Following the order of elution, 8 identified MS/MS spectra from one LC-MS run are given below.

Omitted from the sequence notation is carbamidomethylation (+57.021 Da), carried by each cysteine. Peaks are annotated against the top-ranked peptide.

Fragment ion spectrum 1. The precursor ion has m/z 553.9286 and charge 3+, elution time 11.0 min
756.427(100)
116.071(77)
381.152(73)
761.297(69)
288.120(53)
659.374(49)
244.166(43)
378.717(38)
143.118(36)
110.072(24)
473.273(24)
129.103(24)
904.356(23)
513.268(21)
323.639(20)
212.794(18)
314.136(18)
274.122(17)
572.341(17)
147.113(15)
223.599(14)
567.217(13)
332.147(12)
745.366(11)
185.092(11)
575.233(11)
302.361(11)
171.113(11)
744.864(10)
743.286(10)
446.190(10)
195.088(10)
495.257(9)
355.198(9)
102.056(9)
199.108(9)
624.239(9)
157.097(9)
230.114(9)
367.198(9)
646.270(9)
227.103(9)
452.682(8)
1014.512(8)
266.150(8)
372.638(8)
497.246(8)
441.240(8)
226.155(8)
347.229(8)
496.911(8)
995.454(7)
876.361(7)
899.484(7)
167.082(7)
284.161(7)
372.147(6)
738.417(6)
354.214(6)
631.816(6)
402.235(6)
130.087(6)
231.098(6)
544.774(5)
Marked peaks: y1 147.113 | y2 244.166 | y4 473.273 | y5 572.341 | y6 659.374 | y7 756.427 | y7 2+ 378.717 | y8 899.484 | y9 1014.512 | b2 195.088 | b3 332.147 | b4 446.190 | b4 2+ 223.599 | b5 575.233 | b5 2+ 288.120 | b6 646.270 | b6 2+ 323.639 | b7 761.297 | b7 2+ 381.152 | b8 904.356 | b8 2+ 452.682 | y1-H2O 129.103 | y1-NH3 130.087 | y2-H2O 226.155 | y3-H2O 354.214 | y3-NH3 355.198 | y7-H2O 738.417 | y8-H2O 2+ 441.240 | b3-H2O 314.136 | b7-H2O 743.286 | b7-H2O 2+ 372.147 | b7-NH3 2+ 372.638 | a8 876.361 | int. PS-CO 157.097 | int. PS-H2O 167.082 | int. PS 185.092 | int. TQ 230.114 | int. PSV-H2O 266.150 | int. PSV 284.161 | int. PSVTQ 513.268 | imm. E 102.056 | imm. H 110.072
Candidate: HGHNEADE(+14.02)PSVTQPK
Match probability: 0.90
Mass error: -0.5 ppm
Explained intensity: 73%
Observed mass: 1658.764 Da

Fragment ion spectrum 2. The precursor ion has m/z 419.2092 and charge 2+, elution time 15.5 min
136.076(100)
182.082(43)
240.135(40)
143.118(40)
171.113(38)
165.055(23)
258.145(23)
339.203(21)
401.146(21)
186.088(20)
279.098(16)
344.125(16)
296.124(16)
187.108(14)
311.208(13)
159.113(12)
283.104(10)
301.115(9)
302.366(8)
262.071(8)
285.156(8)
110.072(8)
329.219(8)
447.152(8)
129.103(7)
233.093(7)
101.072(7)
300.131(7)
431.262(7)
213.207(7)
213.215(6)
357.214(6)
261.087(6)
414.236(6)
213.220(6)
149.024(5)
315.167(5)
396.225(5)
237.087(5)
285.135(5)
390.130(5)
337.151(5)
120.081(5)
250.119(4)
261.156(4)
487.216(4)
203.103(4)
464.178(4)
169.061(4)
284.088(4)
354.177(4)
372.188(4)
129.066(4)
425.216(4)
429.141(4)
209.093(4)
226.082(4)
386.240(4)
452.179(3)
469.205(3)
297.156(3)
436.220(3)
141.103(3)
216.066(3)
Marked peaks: y1 182.082 | y2 296.124 | b2 171.113 | b3 258.145 | b4 357.214 | b5 414.236 | y2-NH3 279.098 | y4-NH3 464.178 | b3-H2O 240.135 | b4-H2O 339.203 | b5-H2O 396.225 | a2 143.118 | a4 329.219 | a5 386.240 | int. SV-CO 159.113 | int. GQ 186.088 | int. SV 187.108 | int. VGQ 285.156 | int. GQN 300.131 | int. ASVG 315.167 | int. SVGQ 372.188 | imm. Q 101.072 | imm. Y 136.076
Candidate: VASVGQNY
Match probability: 0.99
Mass error: +1.2 ppm
Explained intensity: 63%
Observed mass: 836.404 Da

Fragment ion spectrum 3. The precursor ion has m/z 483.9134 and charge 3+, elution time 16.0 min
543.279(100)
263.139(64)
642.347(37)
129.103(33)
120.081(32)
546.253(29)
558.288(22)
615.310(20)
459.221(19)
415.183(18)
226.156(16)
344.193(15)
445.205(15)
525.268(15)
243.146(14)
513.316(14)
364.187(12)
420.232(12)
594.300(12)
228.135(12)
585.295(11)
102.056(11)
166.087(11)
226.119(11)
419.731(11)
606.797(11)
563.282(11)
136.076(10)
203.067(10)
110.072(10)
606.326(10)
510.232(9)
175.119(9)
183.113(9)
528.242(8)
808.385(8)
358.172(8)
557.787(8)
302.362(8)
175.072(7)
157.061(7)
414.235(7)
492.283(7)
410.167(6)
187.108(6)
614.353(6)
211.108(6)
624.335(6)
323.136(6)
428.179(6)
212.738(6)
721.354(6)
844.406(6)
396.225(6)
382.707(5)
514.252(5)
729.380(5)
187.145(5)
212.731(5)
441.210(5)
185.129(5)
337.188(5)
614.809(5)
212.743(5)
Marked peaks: y1 166.087 | y2 263.139 | y3 364.187 | y4 492.283 | y5 606.326 | y6 721.354 | y7 808.385 | b2 226.156 | b4 414.235 | b5 543.279 | b6 642.347 | b7 729.380 | b8 844.406 | b11 2+ 594.300 | b4-H2O 396.225 | b5-H2O 525.268 | b6-H2O 624.335 | b11-H2O 2+ 585.295 | a6 614.353 | int. SD-CO 175.072 | int. VS 187.108 | int. SD 203.067 | int. NK 243.146 | int. NKT 344.193 | int. DNK 358.172 | int. PSTE 415.183 | int. SDNK 445.205 | int. DNKT 459.221 | int. PSTEV 514.252 | imm. E 102.056 | imm. F 120.081
Candidate: KPSTEVSDNKTPF
Match probability: 0.99
Mass error: +2.5 ppm
Explained intensity: 60%
Observed mass: 1448.718 Da

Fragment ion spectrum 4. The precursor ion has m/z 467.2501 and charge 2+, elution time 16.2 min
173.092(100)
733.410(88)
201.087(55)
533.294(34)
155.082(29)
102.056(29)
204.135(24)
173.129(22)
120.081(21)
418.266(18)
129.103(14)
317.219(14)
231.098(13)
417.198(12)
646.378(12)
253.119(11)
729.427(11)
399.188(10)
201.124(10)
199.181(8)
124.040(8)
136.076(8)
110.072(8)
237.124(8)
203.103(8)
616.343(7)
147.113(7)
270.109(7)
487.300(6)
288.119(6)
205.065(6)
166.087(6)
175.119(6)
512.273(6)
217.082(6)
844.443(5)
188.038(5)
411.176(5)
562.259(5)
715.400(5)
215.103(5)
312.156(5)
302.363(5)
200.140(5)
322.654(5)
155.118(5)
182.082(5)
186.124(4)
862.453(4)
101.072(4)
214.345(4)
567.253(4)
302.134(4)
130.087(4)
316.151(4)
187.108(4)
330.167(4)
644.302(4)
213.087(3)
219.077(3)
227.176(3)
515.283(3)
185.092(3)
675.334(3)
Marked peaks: y1 147.113 | y2 204.135 | y3 317.219 | y4 418.266 | y5 533.294 | y6 646.378 | y7 733.410 | y8 862.453 | b2 201.087 | b3 288.119 | y1-H2O 129.103 | y1-NH3 130.087 | y2-H2O 186.124 | y2-NH3 187.108 | y4-NH3 2+ 201.124 | y5-H2O 515.283 | y7-H2O 715.400 | y8-H2O 844.443 | b3-H2O 270.109 | a2 173.092 | int. ES 217.082 | int. ESI-H2O 312.156 | int. SID 316.151 | int. ESI 330.167 | int. SIDT 417.198 | imm. E 102.056
Candidate: AESIDTLGK
Match probability: 0.99
Mass error: +4.5 ppm
Explained intensity: 63%
Observed mass: 932.486 Da

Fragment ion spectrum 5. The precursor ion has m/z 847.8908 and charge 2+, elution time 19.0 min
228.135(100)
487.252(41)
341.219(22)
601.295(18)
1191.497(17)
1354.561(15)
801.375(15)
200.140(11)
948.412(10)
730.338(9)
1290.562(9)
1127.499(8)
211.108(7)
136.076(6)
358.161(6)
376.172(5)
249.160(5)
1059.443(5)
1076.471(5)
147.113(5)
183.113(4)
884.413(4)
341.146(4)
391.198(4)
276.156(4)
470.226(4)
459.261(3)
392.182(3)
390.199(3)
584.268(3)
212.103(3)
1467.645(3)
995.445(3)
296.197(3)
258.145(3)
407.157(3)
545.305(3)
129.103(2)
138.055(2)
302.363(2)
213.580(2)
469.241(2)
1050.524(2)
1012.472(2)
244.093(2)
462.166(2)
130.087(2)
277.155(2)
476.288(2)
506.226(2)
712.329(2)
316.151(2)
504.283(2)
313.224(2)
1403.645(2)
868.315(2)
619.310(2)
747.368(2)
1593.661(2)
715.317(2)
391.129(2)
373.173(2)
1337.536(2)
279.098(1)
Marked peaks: y1 147.113 | y2 276.156 | y3 390.199 | y4 487.252 | y5 601.295 | y6 730.338 | y7 801.375 | y8 948.412 | y9 1076.471 | y10 1191.497 | y11 1354.561 | y12 1467.645 | b2 228.135 | b3 341.219 | b4 504.283 | b5 619.310 | b6 747.368 | y1-H2O 129.103 | y1-NH3 130.087 | y2-H2O 258.145 | y3-NH3 373.173 | y4-H2O 469.241 | y4-NH3 470.226 | y5-NH3 584.268 | y6-H2O 712.329 | y7-H2O 2+ 392.182 | y8-CH4SO 884.413 | y9-CH4SO 1012.472 | y9-NH3 1059.443 | y10-CH4SO 1127.499 | y11-CH4SO 1290.562 | y11-NH3 1337.536 | y12-CH4SO 1403.645 | b2-NH3 211.108 | a2 200.140 | a3 313.224 | a4 476.288 | int. NP 212.103 | int. DQ 244.093 | int. IY-CO 249.160 | int. IY 277.155 | int. YD 279.098 | int. ENP 341.146 | int. DQM(+15.99) 391.129 | int. NIY 391.198 | int. YDQ 407.157 | int. DQM(+15.99)A 462.166 | int. NIYD 506.226 | imm. Y 136.076
Candidate: INIYDQM(+15.99)AENPNEK
Match probability: 0.99
Mass error: +3.1 ppm
Explained intensity: 90%
Observed mass: 1693.767 Da

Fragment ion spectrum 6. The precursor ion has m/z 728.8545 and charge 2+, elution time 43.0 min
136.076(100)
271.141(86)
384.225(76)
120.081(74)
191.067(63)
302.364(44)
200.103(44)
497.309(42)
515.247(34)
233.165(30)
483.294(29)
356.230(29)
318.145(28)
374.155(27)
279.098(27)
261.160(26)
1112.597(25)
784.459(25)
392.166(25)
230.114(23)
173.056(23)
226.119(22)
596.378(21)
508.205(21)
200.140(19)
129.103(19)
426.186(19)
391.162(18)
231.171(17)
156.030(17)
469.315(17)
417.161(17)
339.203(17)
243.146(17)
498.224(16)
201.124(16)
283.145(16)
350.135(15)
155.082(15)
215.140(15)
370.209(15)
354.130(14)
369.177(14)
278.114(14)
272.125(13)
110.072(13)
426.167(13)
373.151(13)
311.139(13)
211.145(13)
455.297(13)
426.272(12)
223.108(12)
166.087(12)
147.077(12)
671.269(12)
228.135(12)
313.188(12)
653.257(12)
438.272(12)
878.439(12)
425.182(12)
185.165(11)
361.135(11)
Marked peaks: y2 191.067 | y3 354.130 | b3 200.103 | b4 271.141 | b5 384.225 | b6 497.309 | b7 596.378 | y2-H2O 173.056 | a4 243.146 | a5 356.230 | a6 469.315 | int. SDF 350.135 | int. GTSD 361.135 | int. DFY 426.167 | imm. F 120.081 | imm. Y 136.076
Candidate: GAAAILVGTSDFYDG
Match probability: 0.99
Mass error: +4.3 ppm
Explained intensity: 43%
Observed mass: 1455.694 Da

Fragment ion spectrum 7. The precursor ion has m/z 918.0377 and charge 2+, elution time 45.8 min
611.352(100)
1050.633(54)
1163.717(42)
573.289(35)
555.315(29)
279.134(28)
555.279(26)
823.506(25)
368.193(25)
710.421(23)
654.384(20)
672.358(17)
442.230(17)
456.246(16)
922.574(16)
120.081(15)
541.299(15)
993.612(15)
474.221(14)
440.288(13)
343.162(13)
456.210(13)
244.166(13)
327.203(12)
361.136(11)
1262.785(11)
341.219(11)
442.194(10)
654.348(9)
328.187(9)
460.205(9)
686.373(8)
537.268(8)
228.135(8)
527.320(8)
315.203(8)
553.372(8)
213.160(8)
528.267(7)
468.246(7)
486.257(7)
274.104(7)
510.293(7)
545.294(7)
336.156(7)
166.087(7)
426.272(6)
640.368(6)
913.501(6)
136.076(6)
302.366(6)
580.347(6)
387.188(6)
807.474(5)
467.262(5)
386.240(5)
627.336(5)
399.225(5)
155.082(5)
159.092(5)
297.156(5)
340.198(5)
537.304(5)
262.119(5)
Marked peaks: y2 244.166 | y3 315.203 | y4 386.240 | y7 611.352 | y8 710.421 | y9 823.506 | y10 922.574 | y11 993.612 | y12 1050.633 | y13 1163.717 | y14 1262.785 | b5 460.205 | b6 573.289 | b7 672.358 | b10 913.501 | b5-H2O 442.194 | b6-H2O 555.279 | b7-H2O 654.348 | a6 545.294 | int. PG 155.082 | int. LV 213.160 | int. GAV 228.135 | int. SAD 274.104 | int. PGAA 297.156 | int. DLV 328.187 | int. VIGA 341.219 | int. SSAD 361.136 | int. PGAAA 368.193 | int. SADL 387.188 | int. ADLV 399.225
Candidate: VSSADLVIGAVLVPGAAAPK
Match probability: 0.99
Mass error: +2.4 ppm
Explained intensity: 61%
Observed mass: 1834.061 Da

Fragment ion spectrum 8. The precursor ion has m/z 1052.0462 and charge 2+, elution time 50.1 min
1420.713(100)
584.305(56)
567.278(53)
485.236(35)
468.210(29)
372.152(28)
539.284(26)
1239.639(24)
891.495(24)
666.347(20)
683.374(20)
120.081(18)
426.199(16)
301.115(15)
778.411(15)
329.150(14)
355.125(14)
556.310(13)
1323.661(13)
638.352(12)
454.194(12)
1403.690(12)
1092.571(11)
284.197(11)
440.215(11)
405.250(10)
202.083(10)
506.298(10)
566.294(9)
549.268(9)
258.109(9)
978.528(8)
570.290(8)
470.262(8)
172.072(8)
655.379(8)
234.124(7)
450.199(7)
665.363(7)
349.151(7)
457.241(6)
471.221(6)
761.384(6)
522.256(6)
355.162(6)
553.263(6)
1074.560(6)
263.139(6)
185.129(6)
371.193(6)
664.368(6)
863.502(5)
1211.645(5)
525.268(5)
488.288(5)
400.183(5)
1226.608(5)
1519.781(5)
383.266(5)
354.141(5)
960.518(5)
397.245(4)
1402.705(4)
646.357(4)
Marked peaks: y2 329.150 | y11 1226.608 | y12 1323.661 | y13 1420.713 | y14 1519.781 | b2 172.072 | b3 301.115 | b4 372.152 | b5 485.236 | b6 584.305 | b7 683.374 | y13-H2O 1402.705 | y13-NH3 1403.690 | b4-H2O 354.141 | b4-NH3 355.125 | b5-NH3 468.210 | b6-H2O 566.294 | b6-NH3 567.278 | b7-H2O 665.363 | b7-NH3 666.347 | a5 457.241 | a6 556.310 | a7 655.379 | int. AL 185.129 | int. SN 202.083 | int. GEA 258.109 | int. ALV 284.197 | int. SNF 349.151 | int. GEAL 371.193 | int. ALVV 383.266 | int. PPPL 405.250 | int. PLTSA 470.262 | int. PPPLT 506.298 | imm. F 120.081
Candidate: NGEALVVPPPLTSANISNFY
Match probability: 0.90
Mass error: +4.5 ppm
Explained intensity: 67%
Observed mass: 2102.078 Da

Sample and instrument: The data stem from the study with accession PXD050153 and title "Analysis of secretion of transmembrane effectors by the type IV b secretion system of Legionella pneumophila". Species: Legionella pneumophila. Proteolysis was carried out with trypsin. The measurements used Q Exactive as the mass spectrometer and HCD for fragmentation.